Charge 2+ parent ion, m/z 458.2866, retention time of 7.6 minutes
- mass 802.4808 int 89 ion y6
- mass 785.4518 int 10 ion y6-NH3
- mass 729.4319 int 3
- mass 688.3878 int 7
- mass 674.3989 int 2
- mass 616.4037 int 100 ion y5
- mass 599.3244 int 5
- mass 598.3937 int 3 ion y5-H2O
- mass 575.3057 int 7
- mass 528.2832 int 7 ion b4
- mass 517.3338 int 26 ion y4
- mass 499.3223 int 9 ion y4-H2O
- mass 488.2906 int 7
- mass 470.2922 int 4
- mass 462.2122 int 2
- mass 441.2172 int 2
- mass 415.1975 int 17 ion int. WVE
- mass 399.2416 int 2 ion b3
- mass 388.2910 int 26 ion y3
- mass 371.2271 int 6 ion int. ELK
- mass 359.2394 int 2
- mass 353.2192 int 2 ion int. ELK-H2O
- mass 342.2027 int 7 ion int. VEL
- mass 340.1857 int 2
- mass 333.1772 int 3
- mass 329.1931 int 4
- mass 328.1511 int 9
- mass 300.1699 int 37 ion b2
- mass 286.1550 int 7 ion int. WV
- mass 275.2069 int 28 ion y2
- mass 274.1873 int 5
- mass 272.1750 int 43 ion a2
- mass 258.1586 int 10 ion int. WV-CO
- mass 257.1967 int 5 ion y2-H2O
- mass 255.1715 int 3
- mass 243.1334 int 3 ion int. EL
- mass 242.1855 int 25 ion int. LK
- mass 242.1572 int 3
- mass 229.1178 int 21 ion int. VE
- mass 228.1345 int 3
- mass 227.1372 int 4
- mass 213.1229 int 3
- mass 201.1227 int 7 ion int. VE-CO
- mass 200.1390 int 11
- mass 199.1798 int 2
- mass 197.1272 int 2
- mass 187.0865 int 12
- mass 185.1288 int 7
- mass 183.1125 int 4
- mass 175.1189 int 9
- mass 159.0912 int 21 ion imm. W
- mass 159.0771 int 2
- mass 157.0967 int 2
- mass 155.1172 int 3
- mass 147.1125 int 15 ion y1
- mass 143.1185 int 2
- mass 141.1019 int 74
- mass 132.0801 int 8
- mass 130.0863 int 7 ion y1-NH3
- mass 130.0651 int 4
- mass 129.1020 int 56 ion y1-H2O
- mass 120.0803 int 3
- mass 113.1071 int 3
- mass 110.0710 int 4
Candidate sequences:
* IWVELKK (99%)
Formula: C45H74N10O10 | Monoisotopic mass: 914.5589 Da | Precursor error: -0.3 ppm | Bond coverage: 6 of 6

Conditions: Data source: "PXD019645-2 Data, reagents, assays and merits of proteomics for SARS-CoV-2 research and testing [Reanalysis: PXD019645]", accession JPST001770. The enzyme used for digestion was trypsin. Analysis was carried out on Orbitrap Fusion Lumos.